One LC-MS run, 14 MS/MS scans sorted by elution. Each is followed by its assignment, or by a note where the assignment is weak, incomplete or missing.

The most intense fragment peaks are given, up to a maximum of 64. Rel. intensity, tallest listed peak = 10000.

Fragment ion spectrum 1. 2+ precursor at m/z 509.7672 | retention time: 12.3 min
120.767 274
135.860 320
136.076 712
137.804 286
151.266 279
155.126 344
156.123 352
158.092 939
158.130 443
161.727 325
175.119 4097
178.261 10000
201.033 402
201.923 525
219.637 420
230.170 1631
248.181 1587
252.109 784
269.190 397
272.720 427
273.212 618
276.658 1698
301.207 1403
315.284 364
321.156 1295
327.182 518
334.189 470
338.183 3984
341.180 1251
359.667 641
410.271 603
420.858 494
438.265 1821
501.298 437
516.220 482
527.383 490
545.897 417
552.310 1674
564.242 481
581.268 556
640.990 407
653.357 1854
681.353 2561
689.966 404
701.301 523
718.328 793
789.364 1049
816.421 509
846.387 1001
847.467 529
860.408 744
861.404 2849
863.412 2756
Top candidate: no peptide assigned

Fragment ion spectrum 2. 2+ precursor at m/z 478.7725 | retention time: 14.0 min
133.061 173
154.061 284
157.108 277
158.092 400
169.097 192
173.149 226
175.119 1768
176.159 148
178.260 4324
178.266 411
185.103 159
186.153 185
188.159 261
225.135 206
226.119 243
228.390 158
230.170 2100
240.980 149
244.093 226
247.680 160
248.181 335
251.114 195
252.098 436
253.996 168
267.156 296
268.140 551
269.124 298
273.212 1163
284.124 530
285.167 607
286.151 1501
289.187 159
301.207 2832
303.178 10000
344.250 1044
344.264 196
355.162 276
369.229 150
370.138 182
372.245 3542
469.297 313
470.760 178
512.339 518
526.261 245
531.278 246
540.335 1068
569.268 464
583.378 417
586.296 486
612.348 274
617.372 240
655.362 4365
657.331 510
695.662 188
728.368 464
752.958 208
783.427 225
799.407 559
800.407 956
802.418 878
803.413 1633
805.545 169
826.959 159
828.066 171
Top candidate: unknown
Some peaks fit a peptide that may have been co-isolated: [+229.1629]-AAPADQR [z=2] - 175.12 -> y1; 303.18 -> y2; 372.25 -> b2; 469.30 -> b3; 540.34 -> b4; 586.30 -> y5; 655.36 -> b5; 657.33 -> y6

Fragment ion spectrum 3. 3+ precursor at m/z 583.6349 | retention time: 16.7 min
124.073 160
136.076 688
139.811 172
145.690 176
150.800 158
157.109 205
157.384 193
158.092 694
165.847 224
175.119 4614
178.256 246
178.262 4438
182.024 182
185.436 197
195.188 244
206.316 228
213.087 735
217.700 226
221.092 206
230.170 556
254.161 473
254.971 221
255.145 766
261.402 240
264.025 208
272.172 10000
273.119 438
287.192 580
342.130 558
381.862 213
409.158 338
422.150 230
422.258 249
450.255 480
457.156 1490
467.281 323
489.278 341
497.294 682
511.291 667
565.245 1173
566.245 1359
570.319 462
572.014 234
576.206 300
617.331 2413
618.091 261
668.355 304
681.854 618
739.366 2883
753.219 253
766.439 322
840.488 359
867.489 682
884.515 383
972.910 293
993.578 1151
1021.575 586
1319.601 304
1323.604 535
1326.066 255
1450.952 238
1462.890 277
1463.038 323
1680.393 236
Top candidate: [+229.1629]-NSRPVTHPDEDPR
Posterior probability: 0.85
Identified fragments: 157.11 -> y1-H2O; 158.09 -> y1-NH3; 175.12 -> y1; 213.09 -> internal-PD; 230.17 -> cleaved tag; 254.16 -> y2-H2O; 255.15 -> y2-NH3; 272.17 -> y2; 342.13 -> internal-PDE; 457.16 -> internal-PDED; 511.29 -> b7²⁺; 570.32 -> b3-NH3; 617.33 -> b9²⁺; 681.85 -> b10²⁺; 739.37 -> b11²⁺; 766.44 -> b5-NH3; 867.49 -> b6-NH3; 884.52 -> b6; 993.58 -> a7; 1021.58 -> b7

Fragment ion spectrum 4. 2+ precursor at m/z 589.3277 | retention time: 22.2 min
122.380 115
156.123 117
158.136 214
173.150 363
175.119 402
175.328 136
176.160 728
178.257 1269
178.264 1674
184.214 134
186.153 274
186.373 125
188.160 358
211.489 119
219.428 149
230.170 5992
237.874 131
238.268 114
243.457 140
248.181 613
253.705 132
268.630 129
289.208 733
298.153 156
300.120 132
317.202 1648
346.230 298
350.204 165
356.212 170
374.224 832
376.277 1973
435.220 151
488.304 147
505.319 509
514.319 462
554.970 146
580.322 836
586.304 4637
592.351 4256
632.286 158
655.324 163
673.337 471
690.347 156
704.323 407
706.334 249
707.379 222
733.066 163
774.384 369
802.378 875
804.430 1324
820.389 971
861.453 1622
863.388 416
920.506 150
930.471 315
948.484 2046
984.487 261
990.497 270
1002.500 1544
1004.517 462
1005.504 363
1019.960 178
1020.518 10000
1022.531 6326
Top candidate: [+229.1629]-SGPDSEK[+229.1629]
Posterior probability: 0.90
Identified fragments: 230.17 -> cleaved tag; 289.21 -> a1; 300.12 -> internal-PDS; 317.20 -> b1; 346.23 -> a2; 356.21 -> b2-H2O; 374.22 -> b2; 376.28 -> y1; 505.32 -> y2; 580.32 -> precursor-H2O²⁺; 586.30 -> b4; 592.35 -> y3; 655.32 -> b5-H2O; 673.34 -> b5; 690.35 -> y4-NH3; 707.38 -> y4; 774.38 -> a6; 802.38 -> b6; 804.43 -> y5; 861.45 -> y6

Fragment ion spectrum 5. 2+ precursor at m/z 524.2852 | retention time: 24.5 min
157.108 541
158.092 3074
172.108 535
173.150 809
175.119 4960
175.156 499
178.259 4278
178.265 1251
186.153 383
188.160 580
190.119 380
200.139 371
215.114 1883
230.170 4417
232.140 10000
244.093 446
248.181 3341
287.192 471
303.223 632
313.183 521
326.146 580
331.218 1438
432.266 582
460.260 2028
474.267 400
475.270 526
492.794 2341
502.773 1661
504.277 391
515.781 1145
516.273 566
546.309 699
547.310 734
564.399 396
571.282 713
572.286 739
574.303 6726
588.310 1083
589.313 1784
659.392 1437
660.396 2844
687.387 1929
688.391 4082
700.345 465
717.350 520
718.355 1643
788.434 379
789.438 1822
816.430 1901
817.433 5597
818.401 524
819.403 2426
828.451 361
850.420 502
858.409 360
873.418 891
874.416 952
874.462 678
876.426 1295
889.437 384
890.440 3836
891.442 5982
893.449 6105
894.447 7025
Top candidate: [+229.1629]-TENIEGR
Posterior probability: 0.85
Identified fragments: 157.11 -> y1-H2O; 158.09 -> y1-NH3; 175.12 -> y1; 215.11 -> y2-NH3; 230.17 -> cleaved tag; 232.14 -> y2; 303.22 -> a1; 331.22 -> b1; 432.27 -> a2; 460.26 -> b2; 474.27 -> y4; 546.31 -> a3; 571.28 -> y5-NH3; 574.30 -> b3; 588.31 -> y5; 659.39 -> a4; 687.39 -> b4; 717.35 -> y6; 788.43 -> a5; 816.43 -> b5

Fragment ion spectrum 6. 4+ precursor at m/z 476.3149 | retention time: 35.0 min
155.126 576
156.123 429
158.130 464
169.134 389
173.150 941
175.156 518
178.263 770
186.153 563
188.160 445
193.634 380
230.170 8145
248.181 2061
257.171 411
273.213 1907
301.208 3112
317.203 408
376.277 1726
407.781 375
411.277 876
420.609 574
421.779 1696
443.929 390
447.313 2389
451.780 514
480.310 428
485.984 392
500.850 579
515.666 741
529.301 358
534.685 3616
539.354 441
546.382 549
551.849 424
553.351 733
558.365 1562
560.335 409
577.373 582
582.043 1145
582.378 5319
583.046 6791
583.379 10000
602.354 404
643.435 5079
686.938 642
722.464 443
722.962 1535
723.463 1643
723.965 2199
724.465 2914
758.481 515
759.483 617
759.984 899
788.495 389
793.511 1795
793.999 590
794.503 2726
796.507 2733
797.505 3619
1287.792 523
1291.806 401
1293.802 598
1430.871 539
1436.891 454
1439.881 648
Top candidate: [+229.1629]-APM[+15.9949]K[+229.1629]K[+229.1629]PVAK[+229.1629]
Posterior probability: 0.90
Identified fragments: 230.17 -> cleaved tag; 273.21 -> a1; 301.21 -> b1; 376.28 -> y1; 420.61 -> b5³⁺; 447.31 -> y2; 451.78 -> b4²⁺; 485.98 -> b7³⁺; 500.85 -> y5²⁺; 534.69 -> y8³⁺; 546.38 -> y3; 602.35 -> internal-PM[+15.9949]K[+229.1629]; 643.44 -> y4

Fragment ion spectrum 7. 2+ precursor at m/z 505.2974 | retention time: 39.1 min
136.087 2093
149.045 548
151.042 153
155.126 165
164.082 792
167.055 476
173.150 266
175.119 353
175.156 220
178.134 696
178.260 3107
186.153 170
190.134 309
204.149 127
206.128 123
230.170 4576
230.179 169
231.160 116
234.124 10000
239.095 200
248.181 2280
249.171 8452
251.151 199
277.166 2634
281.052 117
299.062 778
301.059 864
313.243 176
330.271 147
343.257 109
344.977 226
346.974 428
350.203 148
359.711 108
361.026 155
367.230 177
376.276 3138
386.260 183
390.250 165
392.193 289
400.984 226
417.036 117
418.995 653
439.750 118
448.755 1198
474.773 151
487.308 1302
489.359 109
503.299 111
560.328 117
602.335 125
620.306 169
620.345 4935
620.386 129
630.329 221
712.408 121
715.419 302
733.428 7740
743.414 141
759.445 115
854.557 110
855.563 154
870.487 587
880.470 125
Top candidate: no peptide assigned

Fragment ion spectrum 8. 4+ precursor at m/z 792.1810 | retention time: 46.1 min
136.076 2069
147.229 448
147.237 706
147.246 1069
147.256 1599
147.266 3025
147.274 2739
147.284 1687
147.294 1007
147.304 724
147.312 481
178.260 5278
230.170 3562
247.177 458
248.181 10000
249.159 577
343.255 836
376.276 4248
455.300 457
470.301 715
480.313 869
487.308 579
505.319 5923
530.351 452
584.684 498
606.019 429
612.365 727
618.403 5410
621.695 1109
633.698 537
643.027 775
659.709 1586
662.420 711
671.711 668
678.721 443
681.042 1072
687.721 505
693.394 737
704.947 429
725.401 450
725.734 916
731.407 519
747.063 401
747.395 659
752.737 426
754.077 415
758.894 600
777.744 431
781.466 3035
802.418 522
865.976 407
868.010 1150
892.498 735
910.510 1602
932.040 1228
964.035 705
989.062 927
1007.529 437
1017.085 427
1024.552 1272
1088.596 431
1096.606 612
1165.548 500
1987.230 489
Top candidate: no reliable match

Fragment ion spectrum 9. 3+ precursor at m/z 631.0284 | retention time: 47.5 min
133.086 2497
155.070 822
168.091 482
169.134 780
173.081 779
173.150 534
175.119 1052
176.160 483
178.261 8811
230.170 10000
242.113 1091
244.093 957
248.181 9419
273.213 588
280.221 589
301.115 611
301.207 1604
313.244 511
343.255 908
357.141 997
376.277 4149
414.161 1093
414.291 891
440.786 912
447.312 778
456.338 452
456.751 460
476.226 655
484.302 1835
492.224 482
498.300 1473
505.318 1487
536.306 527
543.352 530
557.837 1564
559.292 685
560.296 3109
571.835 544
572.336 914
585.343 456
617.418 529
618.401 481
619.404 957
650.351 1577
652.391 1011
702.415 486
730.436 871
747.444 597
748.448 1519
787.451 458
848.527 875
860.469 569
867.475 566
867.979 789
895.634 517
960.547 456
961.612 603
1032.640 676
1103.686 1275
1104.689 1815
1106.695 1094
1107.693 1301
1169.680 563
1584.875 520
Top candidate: none found

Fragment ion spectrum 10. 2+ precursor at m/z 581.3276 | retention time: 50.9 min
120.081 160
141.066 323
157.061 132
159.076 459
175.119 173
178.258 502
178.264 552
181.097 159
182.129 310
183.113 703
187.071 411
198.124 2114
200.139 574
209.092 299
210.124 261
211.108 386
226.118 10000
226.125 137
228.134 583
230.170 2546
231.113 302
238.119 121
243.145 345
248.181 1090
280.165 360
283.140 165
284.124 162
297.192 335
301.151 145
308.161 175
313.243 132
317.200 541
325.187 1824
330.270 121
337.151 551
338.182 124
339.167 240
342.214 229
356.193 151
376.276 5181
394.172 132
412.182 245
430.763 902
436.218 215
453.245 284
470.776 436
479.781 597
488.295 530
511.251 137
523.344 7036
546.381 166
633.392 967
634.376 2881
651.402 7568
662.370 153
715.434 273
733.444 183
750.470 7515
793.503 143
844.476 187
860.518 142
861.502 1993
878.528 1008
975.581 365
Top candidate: no peptide assigned

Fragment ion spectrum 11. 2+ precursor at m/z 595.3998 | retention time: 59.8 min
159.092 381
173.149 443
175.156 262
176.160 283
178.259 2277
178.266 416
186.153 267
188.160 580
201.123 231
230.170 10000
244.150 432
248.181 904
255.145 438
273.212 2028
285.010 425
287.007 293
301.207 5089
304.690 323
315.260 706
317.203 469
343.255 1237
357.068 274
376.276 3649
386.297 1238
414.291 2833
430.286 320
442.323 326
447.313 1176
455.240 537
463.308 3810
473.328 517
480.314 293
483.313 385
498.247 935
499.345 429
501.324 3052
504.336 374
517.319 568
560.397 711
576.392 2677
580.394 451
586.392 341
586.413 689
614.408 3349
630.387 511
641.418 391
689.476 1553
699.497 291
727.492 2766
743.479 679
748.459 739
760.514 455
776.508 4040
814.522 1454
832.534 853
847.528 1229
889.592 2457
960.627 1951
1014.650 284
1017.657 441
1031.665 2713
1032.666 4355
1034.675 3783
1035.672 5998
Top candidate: [+229.1629]-AISIISK[+229.1629]
Posterior probability: 0.85
Identified fragments: 201.12 -> internal-IS; 230.17 -> cleaved tag; 273.21 -> a1; 301.21 -> b1; 376.28 -> y1; 386.30 -> a2; 414.29 -> b2; 463.31 -> y2; 473.33 -> a3; 483.31 -> b3-H2O; 501.32 -> b3; 576.39 -> y3; 586.39 -> precursor-H2O²⁺; 586.41 -> a4; 614.41 -> b4; 689.48 -> y4; 699.50 -> a5; 727.49 -> b5; 776.51 -> y5; 814.52 -> b6; 889.59 -> y6

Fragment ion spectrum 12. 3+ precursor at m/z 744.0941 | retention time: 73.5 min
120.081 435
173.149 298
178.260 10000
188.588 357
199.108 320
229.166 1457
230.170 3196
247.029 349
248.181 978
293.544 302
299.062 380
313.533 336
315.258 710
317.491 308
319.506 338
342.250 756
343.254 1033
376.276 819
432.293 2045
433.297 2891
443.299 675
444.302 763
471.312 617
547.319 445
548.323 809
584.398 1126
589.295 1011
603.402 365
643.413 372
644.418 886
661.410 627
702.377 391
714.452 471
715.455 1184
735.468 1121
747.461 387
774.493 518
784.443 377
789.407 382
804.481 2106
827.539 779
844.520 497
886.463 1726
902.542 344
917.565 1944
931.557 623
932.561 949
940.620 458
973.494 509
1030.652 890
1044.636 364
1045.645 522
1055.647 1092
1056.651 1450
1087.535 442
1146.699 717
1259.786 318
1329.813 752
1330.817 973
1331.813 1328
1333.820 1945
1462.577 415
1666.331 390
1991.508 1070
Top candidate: [+229.1629]-QIIYGLLLNSPSLPESTR
Posterior probability: 0.95
Identified fragments: 230.17 -> cleaved tag; 471.31 -> b2; 584.40 -> b3; 589.30 -> y5; 702.38 -> y6; 747.46 -> b4; 789.41 -> y7; 804.48 -> b5; 886.46 -> y8; 917.57 -> b6; 973.49 -> y9; 1030.65 -> b7; 1087.54 -> y10
Looks chimeric with: [+229.1629]-LTLSALLDGK[+229.1629] [z=2] - 376.28 -> y1; 433.30 -> y2; 444.30 -> b2; 548.32 -> y3; 644.42 -> b4; 661.41 -> y4; 715.46 -> b5; 774.49 -> y5; 932.56 -> y7; 1045.65 -> y8; 1056.65 -> b8; 1146.70 -> y9

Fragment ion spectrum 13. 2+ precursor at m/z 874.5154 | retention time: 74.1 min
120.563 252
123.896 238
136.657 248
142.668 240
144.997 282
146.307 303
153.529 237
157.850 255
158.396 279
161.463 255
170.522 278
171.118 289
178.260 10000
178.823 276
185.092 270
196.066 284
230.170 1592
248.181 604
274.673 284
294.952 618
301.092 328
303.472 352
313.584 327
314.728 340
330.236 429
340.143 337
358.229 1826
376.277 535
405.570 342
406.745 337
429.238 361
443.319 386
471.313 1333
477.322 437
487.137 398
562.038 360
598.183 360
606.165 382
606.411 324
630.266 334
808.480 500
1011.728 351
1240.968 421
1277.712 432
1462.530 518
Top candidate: [+229.1629]-QIPC[+57.0215]IVSMLTK[+229.1629]
Posterior probability: 0.75
Identified fragments: 230.17 -> cleaved tag; 330.24 -> a1; 358.23 -> b1; 376.28 -> y1; 443.32 -> a2; 471.31 -> b2; 477.32 -> y2; 808.48 -> y5; 1277.71 -> y9

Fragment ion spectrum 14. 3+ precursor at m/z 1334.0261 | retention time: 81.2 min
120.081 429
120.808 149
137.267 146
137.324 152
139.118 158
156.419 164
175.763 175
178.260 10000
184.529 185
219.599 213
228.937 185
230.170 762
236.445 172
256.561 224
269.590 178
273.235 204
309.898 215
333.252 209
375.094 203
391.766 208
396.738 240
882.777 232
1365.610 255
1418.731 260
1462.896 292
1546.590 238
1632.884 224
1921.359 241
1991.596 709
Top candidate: none found

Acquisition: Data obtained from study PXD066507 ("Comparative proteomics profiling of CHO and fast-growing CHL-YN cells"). Species of origin: Cricetulus griseus. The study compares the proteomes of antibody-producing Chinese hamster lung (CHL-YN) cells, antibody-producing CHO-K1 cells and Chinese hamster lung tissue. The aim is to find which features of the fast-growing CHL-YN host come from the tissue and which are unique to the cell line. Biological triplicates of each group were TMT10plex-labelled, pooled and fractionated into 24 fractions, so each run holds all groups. Conditions of this sample: tmt channels: CHO-K1-IgG cells, CHL-YN-IgG cells, lung tissue (triplicates); fraction: 23. The sample was digested using trypsin. Instrument = Orbitrap Fusion Lumos; fragmentation = HCD.